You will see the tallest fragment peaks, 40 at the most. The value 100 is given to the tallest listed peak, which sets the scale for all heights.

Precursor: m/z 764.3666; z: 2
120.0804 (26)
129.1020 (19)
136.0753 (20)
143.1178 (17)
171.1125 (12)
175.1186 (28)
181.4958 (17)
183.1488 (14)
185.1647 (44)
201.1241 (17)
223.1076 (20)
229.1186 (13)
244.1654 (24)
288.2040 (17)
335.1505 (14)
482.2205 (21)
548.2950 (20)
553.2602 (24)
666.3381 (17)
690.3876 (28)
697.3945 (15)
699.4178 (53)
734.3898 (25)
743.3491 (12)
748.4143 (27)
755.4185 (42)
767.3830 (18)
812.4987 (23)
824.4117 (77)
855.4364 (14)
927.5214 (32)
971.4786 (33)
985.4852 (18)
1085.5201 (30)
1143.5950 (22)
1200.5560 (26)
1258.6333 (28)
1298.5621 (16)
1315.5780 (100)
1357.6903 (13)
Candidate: VIDDNFGTLAFC(+57.02)R, 99%
PTMs: carbamidomethylation on C12
Elemental formula: C67H102N18O21S
Backbone bonds with an ion: 11 of 12
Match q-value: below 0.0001
Organism: Toxoplasma gondii
Observed mass: 1526.719 Da
Marked peaks: 120.0804 = imm F, 175.1186 = y_1, 185.1647 = a_2, 201.1241 = ID-CO internal, 229.1186 = ID internal, 335.1505 = y_2, 482.2205 = y_3, 553.2602 = y_4, 666.3381 = y_5, 743.3491 = b_7-H2O, 767.3830 = y_6, 824.4117 = y_7, 971.4786 = y_8, 1085.5201 = y_9, 1200.5560 = y_10, 1298.5621 = y_11-NH3, 1315.5780 = y_11

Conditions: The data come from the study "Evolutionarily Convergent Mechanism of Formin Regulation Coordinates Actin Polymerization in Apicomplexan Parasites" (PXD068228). Origin (species): Toxoplasma gondii ME49. Experimental condition: strain: ME49; extract: in-gel tryptic digest. The protease used was trypsin. The data come from Orbitrap Eclipse.